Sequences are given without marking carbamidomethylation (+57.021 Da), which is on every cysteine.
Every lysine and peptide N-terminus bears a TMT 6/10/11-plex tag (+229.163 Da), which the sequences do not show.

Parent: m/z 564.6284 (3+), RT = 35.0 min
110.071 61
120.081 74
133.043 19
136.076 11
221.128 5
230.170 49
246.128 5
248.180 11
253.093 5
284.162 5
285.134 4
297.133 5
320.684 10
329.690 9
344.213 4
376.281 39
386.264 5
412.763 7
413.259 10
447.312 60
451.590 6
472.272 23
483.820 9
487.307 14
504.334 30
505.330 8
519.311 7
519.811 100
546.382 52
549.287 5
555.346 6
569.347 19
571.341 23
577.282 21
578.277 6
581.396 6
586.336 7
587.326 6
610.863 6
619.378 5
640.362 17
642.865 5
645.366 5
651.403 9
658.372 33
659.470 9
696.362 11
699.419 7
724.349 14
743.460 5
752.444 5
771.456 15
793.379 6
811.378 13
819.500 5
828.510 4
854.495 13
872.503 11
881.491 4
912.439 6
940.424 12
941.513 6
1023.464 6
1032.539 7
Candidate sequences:
- EW[Dioxidation]FSETFQK - 0.90
Mods: dioxidation on W2
Chemical formula: C73[13C]8H116N14[15N]2O23
Calculated monoisotopic mass: 1690.8608 Da
Precursor mass error: +1.5 ppm
Intensity explained: 26%
Bonds covered: 6 of 8
Protein: Apolipoprotein C-I (APOC1, P02654)
Residues: 66-74
Taxon: Homo sapiens
Residues whose order the peaks leave open: E1-W2, Q8-K9
Peak identities:
- 504.33: y2
- 651.40: y3
- 752.44: y4
- 881.49: y5
- 577.28: b2
- 724.35: b3
- 811.38: b4
- 940.42: b5
- 487.31: y2-NH3
- 1023.46: b6-H2O
- 549.29: a2
- 120.08: immonium F
- 230.17: whole tag

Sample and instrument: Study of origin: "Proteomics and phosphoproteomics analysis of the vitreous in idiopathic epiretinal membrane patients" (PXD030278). The sample under study is from Homo sapiens. Digest: trypsin. Acquisition details: instrument Orbitrap Exploris 480, fragmentation HCD.